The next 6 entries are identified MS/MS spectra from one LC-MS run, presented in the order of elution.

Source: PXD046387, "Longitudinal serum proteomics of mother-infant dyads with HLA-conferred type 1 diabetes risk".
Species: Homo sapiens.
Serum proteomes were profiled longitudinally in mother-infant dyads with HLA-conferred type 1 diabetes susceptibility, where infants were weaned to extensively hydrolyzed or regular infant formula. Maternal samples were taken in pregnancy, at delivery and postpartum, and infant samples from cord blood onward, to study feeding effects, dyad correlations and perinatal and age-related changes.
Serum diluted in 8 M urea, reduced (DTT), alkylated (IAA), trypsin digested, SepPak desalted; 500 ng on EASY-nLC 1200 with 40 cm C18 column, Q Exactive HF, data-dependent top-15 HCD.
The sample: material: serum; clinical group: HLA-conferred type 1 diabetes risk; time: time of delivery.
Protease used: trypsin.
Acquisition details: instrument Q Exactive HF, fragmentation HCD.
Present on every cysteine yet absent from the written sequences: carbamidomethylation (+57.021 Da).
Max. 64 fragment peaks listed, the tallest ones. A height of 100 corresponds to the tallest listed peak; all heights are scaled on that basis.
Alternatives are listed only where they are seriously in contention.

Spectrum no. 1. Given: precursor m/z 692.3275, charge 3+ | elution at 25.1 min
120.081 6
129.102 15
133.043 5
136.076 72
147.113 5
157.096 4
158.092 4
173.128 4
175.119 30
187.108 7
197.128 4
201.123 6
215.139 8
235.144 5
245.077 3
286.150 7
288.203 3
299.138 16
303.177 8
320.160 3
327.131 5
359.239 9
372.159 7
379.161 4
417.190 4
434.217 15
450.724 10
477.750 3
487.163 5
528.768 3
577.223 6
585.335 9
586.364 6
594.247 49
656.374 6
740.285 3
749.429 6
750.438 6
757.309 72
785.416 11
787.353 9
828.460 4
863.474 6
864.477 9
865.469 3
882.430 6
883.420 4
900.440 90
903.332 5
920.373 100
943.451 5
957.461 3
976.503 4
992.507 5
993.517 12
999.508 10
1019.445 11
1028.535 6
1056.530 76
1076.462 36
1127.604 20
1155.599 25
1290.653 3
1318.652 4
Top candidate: ISRVEAEDVGVYYCMQR, probability 99%
Mass error: -0.3 ppm
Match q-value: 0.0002
Protein: Immunoglobulin kappa variable 2-40 (IGKV2-40, A0A087WW87)
Measured neutral mass: 2073.961 Da
Fragment ions:
129.102  internal VG-CO
133.043  imm(C(cam))
136.076  imm(Y)
157.096  internal VG
158.092  y1-NH3
173.128  a2
175.119  y1
201.123  b2
245.077  internal ED
286.150  y2-NH3
299.138  internal YY-CO
303.177  y2
320.160  internal GVY
327.131  internal YY
379.161  y5 2+
417.190  y3-NH3
434.217  y3
450.724  b8 2+
487.163  internal YYC
528.768  b10 2+
577.223  y4-NH3
585.335  b5
594.247  y4
656.374  b6
740.285  y5-NH3
757.309  y5
785.416  b7
882.430  b8-H2O
883.420  b8-NH3
900.440  b8
920.373  y6
999.508  b9
1019.445  y7
1028.535  a10
1056.530  b10
1076.462  y8
1127.604  a11
1155.599  b11
1318.652  b12
Probable co-eluting peptide: EIM(ox)ENYNIALR, charge 2, m/z 691.34; its peaks: y2 288.203, y3 359.239, y5 586.364, y6 749.429, y7 863.474

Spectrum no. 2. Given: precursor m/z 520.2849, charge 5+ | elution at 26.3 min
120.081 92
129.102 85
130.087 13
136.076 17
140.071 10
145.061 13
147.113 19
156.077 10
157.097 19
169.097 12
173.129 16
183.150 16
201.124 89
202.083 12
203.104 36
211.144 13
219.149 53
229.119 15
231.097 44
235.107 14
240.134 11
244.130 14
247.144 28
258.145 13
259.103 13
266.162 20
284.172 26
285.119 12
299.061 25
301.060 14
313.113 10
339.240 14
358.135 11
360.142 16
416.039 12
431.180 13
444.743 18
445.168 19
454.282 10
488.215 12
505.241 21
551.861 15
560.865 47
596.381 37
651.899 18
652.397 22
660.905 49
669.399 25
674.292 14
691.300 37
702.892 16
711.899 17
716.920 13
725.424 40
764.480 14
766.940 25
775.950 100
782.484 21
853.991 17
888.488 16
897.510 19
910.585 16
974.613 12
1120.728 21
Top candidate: VFSNGADLSGVTEEAPLKLSKAVHK, probability 99%
Mass error: +0.8 ppm
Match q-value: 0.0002
Protein: Alpha-1-antitrypsin (SERPINA1, P01009)
Measured neutral mass: 2596.388 Da
Fragment ions:
120.081  imm(F)
129.102  y1-H2O
130.087  y1-NH3
145.061  internal SG
147.113  y1
157.097  internal GV
169.097  internal AP
173.129  internal LS-CO
183.150  internal PL-CO
201.124  internal LS
202.083  internal SN
203.104  internal TE-CO
211.144  internal PL
219.149  a2
229.119  internal DL
231.097  internal TE
235.107  internal FS
240.134  internal LSG-H2O
244.130  internal SGV
247.144  b2
258.145  internal LSG
259.103  internal SNG
266.162  y2-H2O
284.172  y2
339.240  internal PLK
358.135  internal NGAD
360.142  internal TEE
431.180  internal TEEA
454.282  y4
488.215  b5-NH3
505.241  b5
551.861  y10-H2O 2+
560.865  y10 2+
596.381  y11 2+
651.899  y12-H2O 2+
652.397  y12-NH3 2+
660.905  y12 2+
669.399  y6
691.300  b7
716.920  y13-NH3 2+
725.424  y13 2+
764.480  y7-H2O
766.940  y14-H2O 2+
775.950  y14 2+
782.484  y7
853.991  y16 2+
897.510  y17 2+
910.585  y8
1120.728  y10

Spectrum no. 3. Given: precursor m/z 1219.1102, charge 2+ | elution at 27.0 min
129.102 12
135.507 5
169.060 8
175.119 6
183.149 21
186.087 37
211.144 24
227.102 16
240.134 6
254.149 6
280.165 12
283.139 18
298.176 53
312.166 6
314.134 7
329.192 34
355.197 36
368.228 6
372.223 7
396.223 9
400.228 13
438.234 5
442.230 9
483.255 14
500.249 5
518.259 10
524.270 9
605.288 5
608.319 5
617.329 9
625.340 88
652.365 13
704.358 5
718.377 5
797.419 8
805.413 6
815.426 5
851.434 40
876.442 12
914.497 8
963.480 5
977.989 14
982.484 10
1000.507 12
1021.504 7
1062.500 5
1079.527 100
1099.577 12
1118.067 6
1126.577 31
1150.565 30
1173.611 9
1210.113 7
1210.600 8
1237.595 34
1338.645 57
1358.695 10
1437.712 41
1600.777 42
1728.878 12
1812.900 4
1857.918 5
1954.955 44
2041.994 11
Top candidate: GQPLSPEKYVTSAPMPEPQAPGR, probability 99%
Mass error: -2.0 ppm
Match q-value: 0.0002
Protein: Immunoglobulin heavy constant mu (IGHM, P01871)
Measured neutral mass: 2436.206 Da
Fragment ions:
169.060  b2-NH3
175.119  y1
183.149  internal PL-CO
186.087  b2
211.144  internal PL
227.102  internal PE
280.165  internal PLS-H2O
283.139  b3
298.176  internal PLS
312.166  y3-NH3
314.134  internal SPE
329.192  y3
355.197  internal PEK
368.228  a4
396.223  b4
400.228  y4
442.230  internal SPEK
483.255  b5
518.259  internal PEKY
524.270  internal PLSPE
608.319  y6-NH3
617.329  internal PEKYV
625.340  y6
652.365  internal PLSPEK
718.377  internal PEKYVT
851.434  y8
977.989  y18 2+
982.484  y9
1000.507  b9
1021.504  y19 2+
1062.500  y10-NH3
1079.527  y10
1099.577  b10
1126.577  y21 2+
1150.565  y11
1210.113  precursor-H2O 2+
1210.600  precursor-NH3 2+
1237.595  y12
1338.645  y13
1358.695  b13
1437.712  y14
1600.777  y15
1728.878  y16
1857.918  y17
1954.955  y18
2041.994  y19

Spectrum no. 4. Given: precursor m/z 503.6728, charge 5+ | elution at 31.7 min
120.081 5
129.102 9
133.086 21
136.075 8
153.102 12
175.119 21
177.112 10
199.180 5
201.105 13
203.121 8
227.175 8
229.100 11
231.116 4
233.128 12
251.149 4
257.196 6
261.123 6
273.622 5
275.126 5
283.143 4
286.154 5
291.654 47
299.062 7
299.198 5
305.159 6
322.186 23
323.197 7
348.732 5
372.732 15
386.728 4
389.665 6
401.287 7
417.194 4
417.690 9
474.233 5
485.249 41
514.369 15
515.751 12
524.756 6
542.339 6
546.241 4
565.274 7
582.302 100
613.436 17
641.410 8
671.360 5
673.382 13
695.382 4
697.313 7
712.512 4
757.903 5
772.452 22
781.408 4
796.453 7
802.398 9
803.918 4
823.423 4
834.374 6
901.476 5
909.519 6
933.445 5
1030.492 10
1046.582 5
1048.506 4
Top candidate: KKWVMVPMMSLHHLTIPYFR, probability 99%
Mass error: +0.6 ppm
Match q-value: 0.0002
Protein: Alpha-1-antichymotrypsin (SERPINA3, P01011)
Measured neutral mass: 2513.328 Da
Fragment ions:
120.081  imm(F)
129.102  b2 2+
136.075  imm(Y)
175.119  y1
201.105  internal PM-CO
203.121  internal VM-CO
229.100  internal PM
231.116  internal VM
233.128  internal PY-CO
251.149  internal LH
257.196  b2
261.123  internal PY
275.126  internal HH
283.143  y4-NH3 2+
286.154  internal WV
291.654  y4 2+
305.159  y2-NH3
322.186  y2
386.728  b6 2+
417.194  internal WVM
485.249  y3
542.339  b4
565.274  y4-NH3
582.302  y4
673.382  b5
695.382  y5
697.313  internal PMMSLH
757.903  y12 2+
772.452  b6
823.423  y13 2+
901.476  b15-H2O 2+
909.519  y7
1046.582  y8

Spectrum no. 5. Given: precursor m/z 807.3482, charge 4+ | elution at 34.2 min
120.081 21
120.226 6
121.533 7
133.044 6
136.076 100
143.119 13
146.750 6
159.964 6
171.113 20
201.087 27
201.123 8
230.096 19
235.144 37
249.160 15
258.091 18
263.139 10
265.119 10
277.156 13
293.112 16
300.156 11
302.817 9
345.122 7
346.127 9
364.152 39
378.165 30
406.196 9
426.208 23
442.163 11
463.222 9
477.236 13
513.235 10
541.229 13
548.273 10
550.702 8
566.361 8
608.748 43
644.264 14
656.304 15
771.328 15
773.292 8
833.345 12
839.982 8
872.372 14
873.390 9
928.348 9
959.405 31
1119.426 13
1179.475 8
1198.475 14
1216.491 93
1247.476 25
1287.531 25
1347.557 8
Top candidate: VYDYYETDESVVAEYIAPCSTDTEHGNV, probability 90%
Mass error: +0.9 ppm
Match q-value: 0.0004
Protein: Pregnancy zone protein (PZP, P20742)
Measured neutral mass: 3225.364 Da
Fragment ions:
133.044  imm(C(cam))
136.076  imm(Y)
143.119  internal VA-CO
171.113  internal VA
201.087  internal AE
230.096  internal PC-CO
235.144  a2
249.160  internal YI-CO
258.091  internal PC
263.139  b2
265.119  internal YE-CO
277.156  internal YI
293.112  internal YE
300.156  internal VAE
345.122  internal PCS
364.152  internal AEY
378.165  b3
406.196  internal EYI
426.208  y4
442.163  internal YDY
477.236  internal AEYI
513.235  a4
541.229  b4
608.748  y11 2+
644.264  y12 2+
656.304  y6
771.328  y7
833.345  b6
872.372  y8
959.405  y9
1119.426  y10
1198.475  y11-H2O
1216.491  y11
1247.476  b10-H2O
1287.531  y12

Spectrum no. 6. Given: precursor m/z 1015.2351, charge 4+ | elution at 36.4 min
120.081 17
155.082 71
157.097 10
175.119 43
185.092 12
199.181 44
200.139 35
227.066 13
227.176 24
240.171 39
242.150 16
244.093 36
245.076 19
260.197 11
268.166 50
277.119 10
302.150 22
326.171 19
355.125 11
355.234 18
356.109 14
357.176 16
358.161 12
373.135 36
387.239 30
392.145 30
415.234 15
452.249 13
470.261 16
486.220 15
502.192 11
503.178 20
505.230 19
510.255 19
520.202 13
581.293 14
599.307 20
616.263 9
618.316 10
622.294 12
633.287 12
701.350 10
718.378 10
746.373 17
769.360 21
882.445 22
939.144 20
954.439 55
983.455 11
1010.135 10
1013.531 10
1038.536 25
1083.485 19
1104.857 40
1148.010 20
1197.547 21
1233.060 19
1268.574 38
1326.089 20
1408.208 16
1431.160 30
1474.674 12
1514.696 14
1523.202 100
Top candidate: LLQDEFPGIPSPLDAAVECHRGECQAEGVLFFQGDR, probability 99%
Mass error: +0.4 ppm
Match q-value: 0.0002
Protein: Hemopexin (HPX, P02790)
Measured neutral mass: 4056.911 Da
Fragment ions:
120.081  imm(F)
155.082  internal PG
157.097  internal GV
175.119  y1
185.092  internal PS
199.181  a2
227.066  internal DE-H2O
227.176  b2
242.150  internal LQ
244.093  internal QD
245.076  internal DE
268.166  internal PGI
277.119  internal EF
302.150  internal FPG
326.171  internal PLD
355.125  internal QDE-H2O
355.234  b3
357.176  internal LQD
373.135  internal QDE
392.145  internal DEF
415.234  internal FPGI
452.249  b4-H2O
470.261  b4
486.220  internal LQDE
510.255  internal PSPLD
520.202  internal QDEF
581.293  b5-H2O
599.307  b5
622.294  y5
718.378  a6
746.373  b6
769.360  y6
882.445  y7
954.439  y25 3+
983.455  y26 3+
1013.531  b9
1038.536  y9
1083.485  y18 2+
1104.857  y30 3+
1148.010  y19 2+
1197.547  y20 2+
1233.060  y21 2+
1268.574  y22 2+
1326.089  y23 2+
1431.160  y25 2+
1474.674  y26 2+
1514.696  y27-NH3 2+
1523.202  y27 2+